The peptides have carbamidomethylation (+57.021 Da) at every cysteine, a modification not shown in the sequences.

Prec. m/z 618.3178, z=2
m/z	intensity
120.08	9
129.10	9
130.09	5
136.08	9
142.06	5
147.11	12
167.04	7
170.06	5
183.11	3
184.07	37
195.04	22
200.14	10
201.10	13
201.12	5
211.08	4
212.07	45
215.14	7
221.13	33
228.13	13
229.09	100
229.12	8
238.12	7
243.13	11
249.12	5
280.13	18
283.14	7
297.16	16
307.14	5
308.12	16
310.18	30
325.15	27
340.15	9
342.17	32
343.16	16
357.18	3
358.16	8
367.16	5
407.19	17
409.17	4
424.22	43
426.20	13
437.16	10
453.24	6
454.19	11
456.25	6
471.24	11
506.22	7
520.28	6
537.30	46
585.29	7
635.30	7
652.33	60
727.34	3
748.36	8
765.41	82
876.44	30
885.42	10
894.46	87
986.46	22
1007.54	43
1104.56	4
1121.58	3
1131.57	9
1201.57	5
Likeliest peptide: NNLEIDLNYK (0.99)
Mods: none
Chemical formula: C54H86N14O19
Calculated monoisotopic mass: 1234.6194 Da
Precursor mass error: +1.4 ppm
Matched intensity: 74%
Observed mass: 1234.621 Da
Order taken from the database: none
Ion assignments: y1-H2O (129.10), y1-NH3 (130.09), immonium Y (136.08), y1 (147.11), NL-CO internal (200.14), a2 (201.10), ID-CO internal (201.12), b2-H2O (211.08), b2-NH3 (212.07), LE-CO internal (215.14), NL internal (228.13), b2 (229.09), ID internal (229.12), LE internal (243.13), y2 (310.18), b3-NH3 (325.15), EID-H2O internal (340.15), b3 (342.17), DLN internal (343.16), NLE internal (357.18), EID internal (358.16), y3-NH3 (407.19), y3 (424.22), b4-NH3 (454.19), IDLN internal (456.25), LEID internal (471.24), DLNY internal (506.22), y4-NH3 (520.28), y4 (537.30), y5-NH3 (635.30), y5 (652.33), y6 (765.41), y7-H2O (876.44), y7 (894.46), y8 (1007.54), y9-NH3 (1104.56), y9 (1121.58)

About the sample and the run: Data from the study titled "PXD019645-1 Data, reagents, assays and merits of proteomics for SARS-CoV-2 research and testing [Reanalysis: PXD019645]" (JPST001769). enzyme=trypsin. Measured on Orbitrap Fusion Lumos.